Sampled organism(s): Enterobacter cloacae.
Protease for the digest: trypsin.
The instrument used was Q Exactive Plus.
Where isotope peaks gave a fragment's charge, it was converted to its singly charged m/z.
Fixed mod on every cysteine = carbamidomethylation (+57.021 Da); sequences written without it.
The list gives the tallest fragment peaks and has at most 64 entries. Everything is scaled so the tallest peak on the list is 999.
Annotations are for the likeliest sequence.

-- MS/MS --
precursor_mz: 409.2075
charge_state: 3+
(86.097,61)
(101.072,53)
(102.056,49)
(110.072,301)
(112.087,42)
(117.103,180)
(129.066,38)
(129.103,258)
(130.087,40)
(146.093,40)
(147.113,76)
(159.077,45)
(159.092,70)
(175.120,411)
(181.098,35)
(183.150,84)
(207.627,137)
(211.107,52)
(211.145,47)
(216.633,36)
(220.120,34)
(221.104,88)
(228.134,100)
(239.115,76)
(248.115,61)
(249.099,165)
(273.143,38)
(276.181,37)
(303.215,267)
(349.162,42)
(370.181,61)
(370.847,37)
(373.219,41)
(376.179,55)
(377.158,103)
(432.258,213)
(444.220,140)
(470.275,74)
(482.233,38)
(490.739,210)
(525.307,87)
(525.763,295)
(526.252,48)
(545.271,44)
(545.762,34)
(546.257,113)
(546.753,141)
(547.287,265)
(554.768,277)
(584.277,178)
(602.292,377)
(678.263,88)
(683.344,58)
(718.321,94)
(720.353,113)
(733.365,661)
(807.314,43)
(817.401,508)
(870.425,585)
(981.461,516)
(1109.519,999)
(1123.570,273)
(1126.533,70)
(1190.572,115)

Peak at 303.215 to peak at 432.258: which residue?
A gap of 129.043 fits glutamate (E), residue mass 129.043.

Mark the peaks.
y(1) +R = 175.120; y(2) +K = 303.215; y(3) +E = 432.258; y(3)^2+ = 216.633; y(4) +D = 547.287; y(5) +W = 733.365; y(6) +H = 870.425; y(8) +QQ = 1126.533; b(2) +VQ = 228.134; b(8)^2+ = 526.252; y(3)-H2O^2+ = 207.627; y(7)-NH3 = 981.461; y(7)-H2O^2+ = 490.739; y(8)-NH3 = 1109.519; y(8)-H2O^2+ = 554.768; b(2)-NH3 = 211.107; immonium Q = 101.072; immonium E = 102.056; immonium H = 110.072; immonium R-NH3 = 112.087; immonium W = 159.092

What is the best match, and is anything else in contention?
VQQHWDEKR (confidence 0.99)

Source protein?
Leucine--tRNA ligase (leuS, A0AB37VEQ7), residues 22 to 30; the same sequence is also encoded elsewhere (other genes: 1).